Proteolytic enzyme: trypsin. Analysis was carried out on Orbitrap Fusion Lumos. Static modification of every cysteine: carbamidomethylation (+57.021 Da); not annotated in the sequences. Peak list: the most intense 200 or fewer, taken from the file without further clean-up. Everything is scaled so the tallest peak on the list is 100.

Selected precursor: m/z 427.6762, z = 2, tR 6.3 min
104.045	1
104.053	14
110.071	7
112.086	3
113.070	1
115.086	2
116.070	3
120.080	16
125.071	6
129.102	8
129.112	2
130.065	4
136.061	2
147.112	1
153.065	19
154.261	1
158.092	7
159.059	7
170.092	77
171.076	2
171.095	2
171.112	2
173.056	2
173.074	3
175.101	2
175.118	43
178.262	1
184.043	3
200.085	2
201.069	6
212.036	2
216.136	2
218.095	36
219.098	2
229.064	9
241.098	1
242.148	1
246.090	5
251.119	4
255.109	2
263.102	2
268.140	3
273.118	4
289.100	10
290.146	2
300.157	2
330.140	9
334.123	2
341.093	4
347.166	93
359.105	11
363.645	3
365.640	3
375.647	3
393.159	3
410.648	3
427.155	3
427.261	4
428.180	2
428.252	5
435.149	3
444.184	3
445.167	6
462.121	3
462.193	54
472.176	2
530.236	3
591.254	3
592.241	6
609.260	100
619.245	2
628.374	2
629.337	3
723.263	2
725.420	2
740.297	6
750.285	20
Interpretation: NMFDGDR [0.99]
Elemental formula: C34H51N11O13S
Theoretical neutral mass: 853.3389 Da
Precursor mass error: -1.2 ppm
Bond coverage: 6 of 6
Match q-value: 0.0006
Measured neutral mass: 853.338 Da
Order not fixed by the main ion series: none
Fragment matches:
Imm-M: 104.053
Imm-R-NH3: 112.086
Imm-F: 120.080
Imm-R: 129.112
y1-NH3: 158.092
internal-DG: 173.056
y1: 175.118
a2: 218.095
a2 13C: 219.098
b2-NH3: 229.064
b2: 246.090
internal-FD: 263.102
y2-NH3: 273.118
y2: 290.146
y3-NH3: 330.140
y3: 347.166
b3: 393.159
internal-FDGD: 435.149
y4-H2O: 444.184
y4-NH3: 445.167
y4: 462.193
y5-H2O: 591.254
y5-NH3: 592.241
y5: 609.260
y6: 740.297